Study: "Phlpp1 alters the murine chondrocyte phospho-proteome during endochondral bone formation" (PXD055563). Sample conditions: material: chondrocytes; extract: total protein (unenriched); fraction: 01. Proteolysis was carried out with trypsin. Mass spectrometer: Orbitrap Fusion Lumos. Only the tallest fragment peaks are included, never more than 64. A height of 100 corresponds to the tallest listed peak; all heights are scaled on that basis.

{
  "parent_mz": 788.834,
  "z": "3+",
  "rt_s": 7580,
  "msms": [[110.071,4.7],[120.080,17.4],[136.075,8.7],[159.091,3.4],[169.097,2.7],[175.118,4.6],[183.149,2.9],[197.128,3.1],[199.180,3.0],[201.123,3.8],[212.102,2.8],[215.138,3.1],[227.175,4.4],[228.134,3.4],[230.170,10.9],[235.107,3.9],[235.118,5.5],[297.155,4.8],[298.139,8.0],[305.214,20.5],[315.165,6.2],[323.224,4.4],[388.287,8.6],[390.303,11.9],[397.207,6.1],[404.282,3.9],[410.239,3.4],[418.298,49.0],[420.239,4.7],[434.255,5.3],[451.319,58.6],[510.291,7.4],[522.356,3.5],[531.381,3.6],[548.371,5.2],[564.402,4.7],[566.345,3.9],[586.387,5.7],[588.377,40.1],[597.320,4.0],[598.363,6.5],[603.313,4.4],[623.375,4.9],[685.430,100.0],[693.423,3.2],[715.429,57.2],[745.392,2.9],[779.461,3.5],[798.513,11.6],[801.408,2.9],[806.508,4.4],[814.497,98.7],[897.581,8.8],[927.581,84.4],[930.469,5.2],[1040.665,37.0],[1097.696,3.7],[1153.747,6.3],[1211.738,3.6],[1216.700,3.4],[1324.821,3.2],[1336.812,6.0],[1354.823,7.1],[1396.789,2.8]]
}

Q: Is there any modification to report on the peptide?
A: Yes. The peptide carries the following: a TMTpro tag on the N-terminus and a TMTpro tag on K16.

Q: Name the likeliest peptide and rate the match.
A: [TMTpro]-IPAEVLILNSIVLPHK[TMTpro], 0.99

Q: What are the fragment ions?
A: 451.319 -> y_1, 588.377 -> y_2, 685.430 -> y_3, 798.513 -> y_4, 897.581 -> y_5, 1097.696 -> y_7, 1211.738 -> y_8, 1324.821 -> y_9, 418.298 -> b_1, 586.387 -> b_3, 715.429 -> b_4, 814.497 -> b_5, 927.581 -> b_6, 1040.665 -> b_7, 1153.747 -> b_8, 1354.823 -> b_10, 1336.812 -> b_10-H2O, 390.303 -> a_1, 169.097 -> internal PA, 199.180 -> internal LI-CO, 201.123 -> internal SI, 227.175 -> internal LI, 228.134 -> internal LN, 235.118 -> internal PH, 297.155 -> internal LNS-H2O, 298.139 -> internal PAE, 315.165 -> internal LNS, 397.207 -> internal PAEV, 510.291 -> internal PAEVL, 623.375 -> internal PAEVLI, 110.071 -> immonium H, 305.214 -> tag ion

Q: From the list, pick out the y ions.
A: y1, y2, y3, y4, y5, y7, y8 and y9.